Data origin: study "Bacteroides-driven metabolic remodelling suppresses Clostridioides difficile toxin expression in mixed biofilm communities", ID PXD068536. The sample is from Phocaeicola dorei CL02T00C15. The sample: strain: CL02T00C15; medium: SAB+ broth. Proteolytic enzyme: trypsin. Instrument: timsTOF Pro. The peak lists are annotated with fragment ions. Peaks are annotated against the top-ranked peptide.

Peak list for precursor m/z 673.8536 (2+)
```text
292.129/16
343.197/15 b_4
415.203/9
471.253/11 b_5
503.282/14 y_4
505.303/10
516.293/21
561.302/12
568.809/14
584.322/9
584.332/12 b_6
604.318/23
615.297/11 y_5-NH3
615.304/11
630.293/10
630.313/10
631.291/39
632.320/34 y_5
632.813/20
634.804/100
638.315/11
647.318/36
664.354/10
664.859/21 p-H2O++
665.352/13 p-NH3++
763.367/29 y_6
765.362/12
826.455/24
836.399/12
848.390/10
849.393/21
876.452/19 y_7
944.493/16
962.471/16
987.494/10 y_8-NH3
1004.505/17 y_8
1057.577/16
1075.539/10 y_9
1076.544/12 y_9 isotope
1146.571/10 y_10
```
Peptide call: LSAAQLMELENK
Conf.: confident, 99%
Elemental formula: C57H99N15O20S; Matched intensity: 32%; Bond coverage: 7 of 11; Protein: ornithine aminotransferase (rocD, A0A076IMV9); Position in protein: 5-16; Species: Phocaeicola dorei; Measured neutral mass: 1345.693 Da; Order not shown by the fragments: L1-S2, L9-K12